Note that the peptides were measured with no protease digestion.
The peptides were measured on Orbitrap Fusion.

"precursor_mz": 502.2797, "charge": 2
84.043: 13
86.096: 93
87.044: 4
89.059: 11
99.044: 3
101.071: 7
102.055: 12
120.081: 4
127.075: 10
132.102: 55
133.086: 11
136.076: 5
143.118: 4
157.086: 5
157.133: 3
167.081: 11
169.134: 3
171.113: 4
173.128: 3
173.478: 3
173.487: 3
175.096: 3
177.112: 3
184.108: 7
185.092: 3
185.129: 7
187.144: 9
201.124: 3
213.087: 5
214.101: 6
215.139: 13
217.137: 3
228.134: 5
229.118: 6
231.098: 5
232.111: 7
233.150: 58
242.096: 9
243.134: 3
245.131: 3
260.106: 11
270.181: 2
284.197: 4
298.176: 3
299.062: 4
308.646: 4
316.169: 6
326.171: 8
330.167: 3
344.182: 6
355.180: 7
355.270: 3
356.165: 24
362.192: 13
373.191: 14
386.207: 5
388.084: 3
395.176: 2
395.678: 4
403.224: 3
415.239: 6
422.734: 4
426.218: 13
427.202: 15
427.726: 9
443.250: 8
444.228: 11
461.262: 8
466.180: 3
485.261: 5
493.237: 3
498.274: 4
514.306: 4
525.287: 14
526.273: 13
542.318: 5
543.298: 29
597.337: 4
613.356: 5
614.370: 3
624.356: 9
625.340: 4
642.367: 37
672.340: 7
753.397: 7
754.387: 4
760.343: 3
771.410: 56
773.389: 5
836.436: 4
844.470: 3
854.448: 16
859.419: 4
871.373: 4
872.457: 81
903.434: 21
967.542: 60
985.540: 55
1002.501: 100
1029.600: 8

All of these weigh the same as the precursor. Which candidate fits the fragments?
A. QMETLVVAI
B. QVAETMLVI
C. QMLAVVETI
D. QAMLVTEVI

Select C (QMLAVVETI). Number of matched b and y ions: 3 for A, 4 for B, 11 for C and 6 for D.

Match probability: 99%
Assigned peaks:
84.043: imm(E-H2O)
86.096: imm(L/I)
101.071: a1+
102.055: imm(E)
132.102: y1+
143.118: AV-CO internal
157.133: LA-CO internal
171.113: AV internal
185.129: LA internal
201.124: VE-CO internal
213.087: ET-H2O internal
215.139: y2-H2O+
217.137: ML-CO internal
229.118: VE internal
231.098: ET internal
232.111: a2+
233.150: y2+
242.096: b2-H2O+
245.131: ML internal
260.106: b2+
270.181: AVV internal
284.197: LAV internal
316.169: MLA internal
330.167: VET internal
344.182: y3-H2O+
355.180: b3-H2O+
356.165: b3-NH3+
362.192: y3+
373.191: b3+
415.239: MLAV internal
426.218: b4-H2O+
427.202: b4-NH3+
443.250: y4-H2O+
444.228: b4+
461.262: y4+
525.287: b5-H2O+
526.273: b5-NH3+
542.318: y5-H2O+
543.298: b5+
613.356: y6-H2O+
614.370: a6+
624.356: b6-H2O+
625.340: b6-NH3+
642.367: b6+
753.397: b7-H2O+
754.387: b7-NH3+
771.410: b7+
854.448: b8-H2O+
872.457: b8+